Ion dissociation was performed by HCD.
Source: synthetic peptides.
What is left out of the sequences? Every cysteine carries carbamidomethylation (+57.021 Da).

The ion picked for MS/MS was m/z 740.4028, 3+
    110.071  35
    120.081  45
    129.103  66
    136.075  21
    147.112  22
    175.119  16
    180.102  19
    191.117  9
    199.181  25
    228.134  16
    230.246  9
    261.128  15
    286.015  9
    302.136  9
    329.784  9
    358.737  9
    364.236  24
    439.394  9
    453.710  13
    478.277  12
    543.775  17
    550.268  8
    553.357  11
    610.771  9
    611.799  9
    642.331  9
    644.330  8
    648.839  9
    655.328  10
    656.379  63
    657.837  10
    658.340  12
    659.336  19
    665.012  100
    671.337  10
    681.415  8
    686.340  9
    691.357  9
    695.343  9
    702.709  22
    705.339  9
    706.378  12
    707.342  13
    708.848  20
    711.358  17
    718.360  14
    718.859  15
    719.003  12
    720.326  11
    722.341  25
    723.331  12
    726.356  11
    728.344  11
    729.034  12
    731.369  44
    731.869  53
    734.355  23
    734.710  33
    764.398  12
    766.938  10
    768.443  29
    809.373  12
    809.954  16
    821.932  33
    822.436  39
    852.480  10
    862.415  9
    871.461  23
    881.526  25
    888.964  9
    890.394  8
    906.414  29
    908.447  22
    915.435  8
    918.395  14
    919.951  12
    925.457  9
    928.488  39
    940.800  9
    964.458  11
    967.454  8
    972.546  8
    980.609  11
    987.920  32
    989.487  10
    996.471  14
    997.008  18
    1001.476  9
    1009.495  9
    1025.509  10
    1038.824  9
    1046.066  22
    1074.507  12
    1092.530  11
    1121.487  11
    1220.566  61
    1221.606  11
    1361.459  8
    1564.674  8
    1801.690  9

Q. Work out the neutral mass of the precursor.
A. In daltons, 2218.187, from (m/z − 1.00728) × 3.

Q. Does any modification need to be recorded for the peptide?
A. No modifications to list.

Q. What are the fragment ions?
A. 147.11 y1 +K, 553.36 y4 +HIR, 681.42 y5 +Q, 768.44 y6 +S, 881.53 y7 +I, 980.61 y8 +V, 656.38 y11 2+ +PSF, 821.93 y14 2+ +SED, 871.46 y15 2+ +V, 928.49 y16 2+ +N, 997.01 y17 2+ +H, 665.01 y17 3+, 702.71 y18 3+ +L, 364.24 b3 +ILH, 478.28 b4 +N, 908.45 b8, 1092.53 b10 +PS, 129.10 y1-H2O, 1074.51 b10-H2O, 1221.61 b11-H2O, 611.80 b11-NH3 2+, 199.18 a2, 110.07 Imm-H, 120.08 Imm-F, 822.44 y14 2+ M+1

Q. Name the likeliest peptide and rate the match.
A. ILHNVSEDPSFVISQHIRK
Estimated confidence: 99%